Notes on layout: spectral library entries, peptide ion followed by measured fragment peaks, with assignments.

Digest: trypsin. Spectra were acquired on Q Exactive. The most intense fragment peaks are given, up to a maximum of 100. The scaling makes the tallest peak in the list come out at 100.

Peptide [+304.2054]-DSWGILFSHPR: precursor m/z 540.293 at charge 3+
m/z: 926.51 | I: 14 y8+ / m/z: 869.49 | I: 5 y7+ / m/z: 863.45 | I: 25 b5+ / m/z: 835.45 | I: 6 a5+ / m/z: 758.41 | I: 4
m/z: 756.41 | I: 65 y6+ / m/z: 750.37 | I: 96 b4+ / m/z: 722.37 | I: 4 a4+ / m/z: 703.42 | I: 6 / m/z: 693.35 | I: 12 b3+
m/z: 643.33 | I: 100 y5+ / m/z: 621.31 | I: 14 / m/z: 507.27 | I: 44 b2+ / m/z: 496.26 | I: 53 y4+ / m/z: 489.26 | I: 11 b2-H2O+
m/z: 485.25 | I: 4 LFSH internal / m/z: 457.25 | I: 4 / m/z: 420.24 | I: 76 b1+ / m/z: 409.23 | I: 14 y3+ / m/z: 372.16 | I: 7 FSH internal
m/z: 354.15 | I: 11 FSH-H2O internal / m/z: 322.67 | I: 4 / m/z: 322.24 | I: 4 / m/z: 305.21 | I: 5 whole tag / m/z: 272.17 | I: 52 y2+
m/z: 255.14 | I: 27 y2-NH3+ / m/z: 248.64 | I: 4 y4++ / m/z: 235.12 | I: 5 HP internal / m/z: 233.16 | I: 6 / m/z: 225.10 | I: 5 SH internal
m/z: 223.20 | I: 4 / m/z: 219.19 | I: 5 / m/z: 205.12 | I: 4 y3++ / m/z: 201.18 | I: 19 / m/z: 197.10 | I: 4 SH-CO internal
m/z: 187.09 | I: 4 / m/z: 184.13 | I: 6 / m/z: 175.12 | I: 30 y1+ / m/z: 166.10 | I: 6 / m/z: 165.12 | I: 3
m/z: 159.09 | I: 74 immonium W / m/z: 147.11 | I: 15 / m/z: 145.11 | I: 11 / m/z: 143.12 | I: 6 / m/z: 143.10 | I: 7
m/z: 141.10 | I: 13 / m/z: 136.08 | I: 6 / m/z: 132.08 | I: 12 / m/z: 130.06 | I: 56 / m/z: 110.07 | I: 51 immonium H
Confidence in the match: 99%

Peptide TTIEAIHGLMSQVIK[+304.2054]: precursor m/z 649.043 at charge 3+
m/z: 1283.64 | I: 5 / m/z: 1282.65 | I: 3 b12+ / m/z: 1264.63 | I: 4 b12-H2O+ / m/z: 1136.58 | I: 4 b11-H2O+ / m/z: 1067.54 | I: 5 b10+
m/z: 992.57 | I: 4 y6-NH3+ / m/z: 991.58 | I: 5 y6-H2O+ / m/z: 936.51 | I: 12 b9+ / m/z: 908.51 | I: 5 a9+ / m/z: 904.40 | I: 4
m/z: 892.48 | I: 3 / m/z: 865.46 | I: 4 / m/z: 823.43 | I: 16 b8+ / m/z: 766.41 | I: 9 b7+ / m/z: 734.42 | I: 4
m/z: 722.38 | I: 3 / m/z: 663.47 | I: 20 y3+ / m/z: 621.33 | I: 11 / m/z: 564.40 | I: 77 y2+ / m/z: 564.32 | I: 6
m/z: 563.39 | I: 4 / m/z: 516.26 | I: 4 b5+ / m/z: 508.25 | I: 5 / m/z: 454.76 | I: 5 / m/z: 451.31 | I: 100 y1+
m/z: 450.31 | I: 4 / m/z: 445.76 | I: 3 / m/z: 418.29 | I: 3 / m/z: 404.28 | I: 3 / m/z: 322.19 | I: 4
m/z: 314.17 | I: 11 IEA internal / m/z: 313.18 | I: 3 / m/z: 308.17 | I: 10 IHG internal / m/z: 305.21 | I: 4 whole tag / m/z: 298.17 | I: 6 b3-H2O+
m/z: 290.16 | I: 5 / m/z: 261.10 | I: 9 / m/z: 259.09 | I: 21 / m/z: 243.13 | I: 4 IE internal / m/z: 233.13 | I: 4
m/z: 229.12 | I: 3 / m/z: 223.20 | I: 14 / m/z: 221.19 | I: 13 / m/z: 219.19 | I: 29 / m/z: 216.10 | I: 17 SQ internal
m/z: 215.14 | I: 8 TI internal / m/z: 215.12 | I: 8 / m/z: 205.19 | I: 16 / m/z: 203.18 | I: 17 / m/z: 203.10 | I: 28 b2+
m/z: 201.18 | I: 32 / m/z: 195.09 | I: 10 HG internal / m/z: 187.14 | I: 9 TI-CO internal / m/z: 185.16 | I: 5 / m/z: 185.09 | I: 21 b2-H2O+
m/z: 183.11 | I: 4 / m/z: 175.12 | I: 11 / m/z: 175.11 | I: 28 a2+ / m/z: 166.10 | I: 32 / m/z: 161.11 | I: 3
m/z: 157.10 | I: 15 / m/z: 149.12 | I: 3 / m/z: 147.11 | I: 10 / m/z: 145.11 | I: 11 / m/z: 145.10 | I: 3
m/z: 143.12 | I: 3 / m/z: 143.10 | I: 15 / m/z: 141.09 | I: 5 / m/z: 139.09 | I: 9 / m/z: 136.08 | I: 12
m/z: 130.09 | I: 46 / m/z: 129.10 | I: 10 / m/z: 112.08 | I: 5 / m/z: 110.07 | I: 42 immonium H / m/z: 105.07 | I: 3
m/z: 104.05 | I: 19 immonium M / m/z: 101.07 | I: 22 immonium Q
Confidence in the match: 99%